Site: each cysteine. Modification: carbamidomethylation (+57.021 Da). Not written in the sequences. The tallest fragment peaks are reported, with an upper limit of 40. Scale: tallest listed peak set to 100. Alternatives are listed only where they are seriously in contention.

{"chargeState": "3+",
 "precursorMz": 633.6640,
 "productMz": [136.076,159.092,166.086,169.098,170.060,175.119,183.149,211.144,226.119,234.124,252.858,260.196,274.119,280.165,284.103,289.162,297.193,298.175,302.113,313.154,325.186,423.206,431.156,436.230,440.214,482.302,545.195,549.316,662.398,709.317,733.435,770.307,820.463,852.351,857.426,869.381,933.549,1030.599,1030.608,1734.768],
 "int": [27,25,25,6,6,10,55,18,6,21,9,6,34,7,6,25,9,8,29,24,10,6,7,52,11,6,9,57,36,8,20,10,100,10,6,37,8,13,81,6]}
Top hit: DWENPAGVPISAILFGGR - 99%
Molecular formula: C87H131N23O25
Monoisotopic mass: 1897.9686 Da
Bonds covered: 13 of 17
Neutral mass: 1897.970 Da
Order not shown by the fragments: D1-W2, P5-G7
Peaks accounted for: y8 820.46, y10 1030.61, y5 549.32, PI-CO internal 183.15, y4 436.23, b8 869.38, y6 662.40, a2 274.12, b2 302.11, y3 289.16, imm W 159.09, y7 733.44, PI internal 211.14, y1 175.12, PAGV internal 325.19, b8-NH3 852.35, b7 770.31, b4 545.20, y9 933.55, PIS internal 298.18, b3 431.16, PIS-H2O internal 280.17, b2-H2O 284.10, PA internal 169.10, PAG internal 226.12

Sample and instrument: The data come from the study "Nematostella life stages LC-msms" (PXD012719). Sample from Nematostella vectensis. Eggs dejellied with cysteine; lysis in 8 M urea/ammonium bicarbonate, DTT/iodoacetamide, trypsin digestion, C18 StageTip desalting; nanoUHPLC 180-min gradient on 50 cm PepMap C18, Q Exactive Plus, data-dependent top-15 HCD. Protein cleavage by trypsin. Processing: isotope clusters collapsed and converted to charge 1; other peaks left as measured.